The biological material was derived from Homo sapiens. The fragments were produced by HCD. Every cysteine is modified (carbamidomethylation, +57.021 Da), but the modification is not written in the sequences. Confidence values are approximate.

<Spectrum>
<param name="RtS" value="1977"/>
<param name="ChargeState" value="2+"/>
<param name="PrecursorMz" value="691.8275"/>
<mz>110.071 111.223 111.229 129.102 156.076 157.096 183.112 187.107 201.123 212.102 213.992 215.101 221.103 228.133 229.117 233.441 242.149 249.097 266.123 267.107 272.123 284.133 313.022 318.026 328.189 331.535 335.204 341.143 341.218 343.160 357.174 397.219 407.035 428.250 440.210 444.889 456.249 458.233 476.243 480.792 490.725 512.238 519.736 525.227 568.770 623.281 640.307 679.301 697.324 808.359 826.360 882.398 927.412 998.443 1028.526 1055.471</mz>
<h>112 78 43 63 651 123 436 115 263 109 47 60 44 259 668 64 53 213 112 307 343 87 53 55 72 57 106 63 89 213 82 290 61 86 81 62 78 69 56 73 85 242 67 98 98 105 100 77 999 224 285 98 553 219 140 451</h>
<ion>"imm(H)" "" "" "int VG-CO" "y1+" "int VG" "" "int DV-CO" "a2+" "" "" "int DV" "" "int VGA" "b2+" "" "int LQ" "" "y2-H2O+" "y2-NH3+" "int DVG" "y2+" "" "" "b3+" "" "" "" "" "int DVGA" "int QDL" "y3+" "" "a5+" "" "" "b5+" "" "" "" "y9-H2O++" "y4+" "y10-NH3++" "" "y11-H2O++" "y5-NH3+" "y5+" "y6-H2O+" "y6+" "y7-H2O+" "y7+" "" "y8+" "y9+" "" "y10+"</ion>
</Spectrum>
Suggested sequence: LDVGATEGQDLQH (confidence 0.99)
Chemical formula: C57H91N17O23
Explained intensity: 77%
Bond coverage: 11 of 12
Precursor neutral mass: 1381.640 Da